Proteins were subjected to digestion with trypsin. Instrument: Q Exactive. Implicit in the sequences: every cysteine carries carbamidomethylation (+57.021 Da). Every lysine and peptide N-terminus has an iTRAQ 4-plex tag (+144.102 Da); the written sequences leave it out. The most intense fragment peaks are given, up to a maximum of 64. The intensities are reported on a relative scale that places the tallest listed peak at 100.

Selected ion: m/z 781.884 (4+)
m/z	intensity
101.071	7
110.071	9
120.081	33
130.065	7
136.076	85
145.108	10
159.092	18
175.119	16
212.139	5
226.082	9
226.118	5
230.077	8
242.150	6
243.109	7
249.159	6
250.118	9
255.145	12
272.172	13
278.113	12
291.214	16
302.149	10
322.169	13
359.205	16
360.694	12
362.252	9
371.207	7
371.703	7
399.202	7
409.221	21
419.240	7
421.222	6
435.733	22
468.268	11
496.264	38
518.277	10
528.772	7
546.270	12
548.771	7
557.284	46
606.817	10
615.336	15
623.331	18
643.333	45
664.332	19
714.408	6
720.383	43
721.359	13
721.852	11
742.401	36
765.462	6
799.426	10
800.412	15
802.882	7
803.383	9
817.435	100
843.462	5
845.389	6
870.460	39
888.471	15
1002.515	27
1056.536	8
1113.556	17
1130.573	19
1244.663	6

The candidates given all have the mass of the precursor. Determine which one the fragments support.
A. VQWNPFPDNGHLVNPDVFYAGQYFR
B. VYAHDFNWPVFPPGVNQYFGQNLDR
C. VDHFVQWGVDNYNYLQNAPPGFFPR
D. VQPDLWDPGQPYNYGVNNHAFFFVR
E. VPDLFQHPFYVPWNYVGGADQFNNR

C: VDHFVQWGVDNYNYLQNAPPGFFPR. Tally of matched b and y ions: 1 for A, 3 for B, 27 for C, 1 for D and 1 for E.

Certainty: very high, 99%
Annotation:
y7: 817.435
Imm-Y: 136.076
b8²⁺: 557.284
b4: 643.333
y6: 720.383
b6: 870.460
b3: 496.264
b5: 742.401
Imm-F: 120.081
y9: 1002.515
b6²⁺: 435.733
y7²⁺: 409.221
b10²⁺: 664.332
y10: 1130.573
Imm-W: 159.092
y5: 623.331
b8: 1113.556
b2: 359.205
y1: 175.119
y8: 888.471
a4: 615.336
y7-NH3: 800.412
y2: 272.172
b11²⁺: 721.359
b4²⁺: 322.169
int. NY: 278.113
int. PPGFF: 546.270
y6²⁺: 360.694
y2-NH3: 255.145
a3: 468.268
intact tag: 145.108
b9²⁺: 606.817
int. PGF: 302.149
Imm-H: 110.071
int. NY-CO: 250.118
b12²⁺ iso1: 803.383
b7: 1056.536
int. DN: 230.077
int. QN: 243.109
b7²⁺: 528.772
b5²⁺: 371.703
b12²⁺: 802.882
y3: 419.240
b8-NH3²⁺: 548.771
Imm-Q: 101.071
int. PPGF: 399.202
int. LQ: 242.150
a5: 714.408